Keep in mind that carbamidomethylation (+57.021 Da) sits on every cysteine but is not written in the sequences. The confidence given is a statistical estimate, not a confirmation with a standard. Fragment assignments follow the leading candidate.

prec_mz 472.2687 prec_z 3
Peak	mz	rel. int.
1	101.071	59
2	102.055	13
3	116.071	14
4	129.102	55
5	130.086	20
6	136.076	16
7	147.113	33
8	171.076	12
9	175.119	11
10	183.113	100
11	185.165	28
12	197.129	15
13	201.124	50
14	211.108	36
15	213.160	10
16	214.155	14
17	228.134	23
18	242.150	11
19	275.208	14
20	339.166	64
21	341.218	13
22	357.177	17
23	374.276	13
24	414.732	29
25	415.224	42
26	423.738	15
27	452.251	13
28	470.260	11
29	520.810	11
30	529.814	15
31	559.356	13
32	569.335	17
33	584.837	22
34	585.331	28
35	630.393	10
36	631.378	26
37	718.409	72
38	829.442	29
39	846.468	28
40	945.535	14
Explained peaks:
  147.113 y1 +K
  275.208 y2 +K
  374.276 y3 +V
  631.378 y6 +GAE
  718.409 y7 +S
  846.468 y8 +Q
  423.738 y8++
  945.535 y9 +V
  529.814 y10++ +L
  228.134 b2 +QV
  357.177 b3 +Q(deam)
  470.260 b4 +L
  569.335 b5 +V
  129.102 y1-H2O
  130.086 y1-NH3
  829.442 y8-NH3
  414.732 y8-H2O++
  415.224 y8-NH3++
  520.810 y10-H2O++
  585.331 y11-H2O++
  211.108 b2-NH3
  339.166 b3-H2O
  452.251 b4-H2O
  101.071 a1
  185.165 int(LV-CO)
  213.160 int(LV)
  341.218 int(LVQ)
  102.055 immonium E
Interpretation: QVQ(deam)LVQSGAEVKK - 50%; else Q(deam)VQLVQSGAEVKK - 50%
The fragments leave the site open.
Observed mass: 1413.784 Da

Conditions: Organism: Homo sapiens. Method used for fragmentation: HCD.